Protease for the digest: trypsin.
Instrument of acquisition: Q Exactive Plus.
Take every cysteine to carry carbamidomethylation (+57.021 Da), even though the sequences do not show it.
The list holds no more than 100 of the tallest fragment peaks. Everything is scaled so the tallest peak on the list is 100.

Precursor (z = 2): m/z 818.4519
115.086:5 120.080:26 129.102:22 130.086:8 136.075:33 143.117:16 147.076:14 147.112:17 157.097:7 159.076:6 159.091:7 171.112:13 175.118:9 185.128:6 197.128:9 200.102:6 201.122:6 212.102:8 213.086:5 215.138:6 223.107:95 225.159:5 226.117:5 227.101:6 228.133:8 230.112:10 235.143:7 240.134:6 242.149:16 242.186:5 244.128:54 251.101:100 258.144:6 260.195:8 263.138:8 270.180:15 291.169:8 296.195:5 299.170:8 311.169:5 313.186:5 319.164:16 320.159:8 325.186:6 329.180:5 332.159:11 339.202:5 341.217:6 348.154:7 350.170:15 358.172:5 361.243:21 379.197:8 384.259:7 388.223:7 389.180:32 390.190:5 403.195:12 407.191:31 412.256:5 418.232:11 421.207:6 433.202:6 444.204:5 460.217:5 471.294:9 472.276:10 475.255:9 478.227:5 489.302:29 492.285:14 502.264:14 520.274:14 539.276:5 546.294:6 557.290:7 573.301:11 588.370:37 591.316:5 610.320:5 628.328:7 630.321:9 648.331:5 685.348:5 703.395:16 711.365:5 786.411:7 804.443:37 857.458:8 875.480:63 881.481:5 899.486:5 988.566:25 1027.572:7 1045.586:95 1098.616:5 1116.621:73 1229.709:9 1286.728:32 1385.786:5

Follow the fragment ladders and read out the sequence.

Precursor m/z 818.4519, charge 2+, neutral mass 1634.889 Da.

y ladder from the C-terminus, baseline water + proton = 19.018:
y1 147.112: +128.094 = K
y2 260.195: +113.083 = L/I
y3 361.243: +101.048 = T
y4 489.302: +128.059 = Q
y5 588.370: +99.068 = V
y6 703.395: +115.025 = D
y7 804.443: +101.048 = T
y8 875.480: +71.037 = A
y9 988.566: +113.086 = L/I
y10 1045.586: +57.020 = G
y11 1116.621: +71.035 = A
y12 1229.709: +113.088 = L/I
y13 1286.728: +57.019 = G
y14 1385.786: +99.058 = V
Intact peptide (MH+) less the final y ion: 250.11 = maybe S + Y; order not shown

Take a proton (1.007) as the start and read the b series from the N-terminus:
b2 251.101: +250.094 = maybe S + Y; order not shown
b3 350.170: +99.069 = V
b4 407.191: +57.021 = G
b5 520.274: +113.083 = L/I
b6 591.316: +71.042 = A
b7 648.331: +57.015 = G

That gives [250.094 Da]VGLAGLATDVQTLK; these steps do not settle the rest. L is written for L/I.

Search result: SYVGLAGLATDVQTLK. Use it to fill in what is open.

The gap of 250.094 is SY, calculated 250.095.
Peptide mass: 1634.888 Da (calculated).

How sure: confident
Fragment annotation: 147.112 y1, 260.195 y2, 361.243 y3, 489.302 y4, 588.370 y5, 703.395 y6, 804.443 y7, 875.480 y8, 988.566 y9, 1045.586 y10, 1116.621 y11, 1229.709 y12, 1286.728 y13, 1385.786 y14, 251.101 b2, 350.170 b3, 407.191 b4, 520.274 b5, 591.316 b6, 648.331 b7, 129.102 y1-H2O, 130.086 y1-NH3, 242.186 y2-H2O, 471.294 y4-H2O, 472.276 y4-NH3, 1027.572 y10-H2O, 1098.616 y11-H2O, 332.159 b3-H2O, 389.180 b4-H2O, 502.264 b5-H2O, 573.301 b6-H2O, 630.321 b7-H2O, 223.107 a2, 379.197 a4, 143.117 int. GL-CO, 157.097 int. VG, 171.112 int. GL, 185.128 int. LA, 197.128 int. TL-H2O, 212.102 int. QT-H2O, 215.138 int. TL, 228.133 int. VQ, 230.112 int. QT, 235.143 int. YV-CO, 242.149 int. GLA, 263.138 int. YV, 270.180 int. VGL, 299.170 int. GLAG, 311.169 int. VQT-H2O, 313.186 int. AGLA, 320.159 int. YVG, 329.180 int. VQT, 341.217 int. VGLA, 444.204 int. TDVQ, 136.075 Imm-Y